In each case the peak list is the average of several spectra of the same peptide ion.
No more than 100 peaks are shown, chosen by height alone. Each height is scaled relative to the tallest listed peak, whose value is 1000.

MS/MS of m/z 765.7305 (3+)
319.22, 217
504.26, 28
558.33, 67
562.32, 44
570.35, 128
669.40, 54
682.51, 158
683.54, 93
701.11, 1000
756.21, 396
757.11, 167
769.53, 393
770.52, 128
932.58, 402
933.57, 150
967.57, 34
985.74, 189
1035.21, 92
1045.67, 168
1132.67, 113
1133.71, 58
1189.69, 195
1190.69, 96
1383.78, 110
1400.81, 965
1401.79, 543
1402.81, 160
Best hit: LLVYDYQPNGSLYSLIHGSR
ID confidence: near certain, 99%
Modified residues: none; Calculated mass: 2294.1695 Da; Explained intensity: 89%; Bond coverage: 10 of 19
Fragment matches:
319.22 → y3+
682.51 → y6+
769.53 → y7+
932.58 → y8+
1045.67 → y9+
1132.67 → y10+
1189.69 → y11+
1400.81 → y13+
701.11 → y13++
985.74 → y17++
1035.21 → y18++
1383.78 → y13-NH3+
756.21 → y14-H2O++
683.54 → y6+ 13C
770.52 → y7+ 13C
933.57 → y8+ 13C
1133.71 → y10+ 13C
1190.69 → y11+ 13C
1401.79 → y13+ 13C

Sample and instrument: The sample was obtained from Zea mays. The technique used to fragment the peptides was HCD. MS2 resolution: low (0.5 m/z tolerance).